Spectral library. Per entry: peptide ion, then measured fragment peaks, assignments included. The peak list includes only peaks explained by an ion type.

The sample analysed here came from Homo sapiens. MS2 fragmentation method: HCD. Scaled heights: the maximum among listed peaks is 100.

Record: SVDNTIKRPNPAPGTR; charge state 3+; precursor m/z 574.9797
159.113 : 100 "a2"
768.916 : 50 "y14^2"
711.403 : 25 "y13^2"
760.408 : 21 "y14-NH3^2"
603.853 : 20 "y11^2"
187.108 : 20 "b2"
430.243 : 17 "y4"
654.379 : 15 "y12^2"
809.427 : 14 "y8"
175.119 : 13 "y1"
792.396 : 12 "y8-NH3"
547.316 : 12 "y10^2"
483.266 : 10 "y9^2"
702.892 : 7 "y13-NH3^2"
598.329 : 6 "y6"
512.947 : 3 "y14^3"
230.077 : 3 "int DN"
759.904 : 3 "y14-H2O^2"
413.216 : 3 "y4-NH3"
645.871 : 3 "y12-NH3^2"
112.087 : 3 "imm. R-NH3"
331.126 : 3 "int DNT"
313.114 : 2 "int DNT-H2O"
501.274 : 2 "y5"
212.102 : 2 "int PN"
216.098 : 2 "int NT"
302.135 : 2 "b3"
215.139 : 2 "int TI"
187.144 : 2 "int TI-CO"
158.093 : 2 "y1-NH3"
How sure: confident, 99%

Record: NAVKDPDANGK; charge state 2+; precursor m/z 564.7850
129.102 : 100 "y1-H2O"
601.293 : 64 "y6"
186.087 : 44 "b2"
844.414 : 36 "y8"
716.320 : 34 "y7"
158.092 : 33 "a2"
147.113 : 25 "y1"
285.155 : 20 "b3"
204.134 : 20 "y2"
130.086 : 19 "y1-NH3"
389.214 : 16 "y4"
528.277 : 16 "b5"
584.267 : 13 "y6-NH3"
943.480 : 12 "y9"
422.711 : 11 "y8^2"
268.129 : 10 "b3-NH3"
318.176 : 10 "y3"
301.150 : 7 "y6^2"
472.244 : 7 "y9^2"
228.170 : 7 "int VK"
284.123 : 7 "int PDA"
244.128 : 6 "int KD"
186.123 : 6 "y2-H2O"
343.197 : 6 "int VKD"
399.150 : 5 "int DPDA"
504.240 : 5 "y5"
372.186 : 5 "y4-NH3"
267.144 : 5 "b3-H2O"
740.362 : 5 "b7"
456.208 : 5 "int KDPD"
How sure: confident, 99%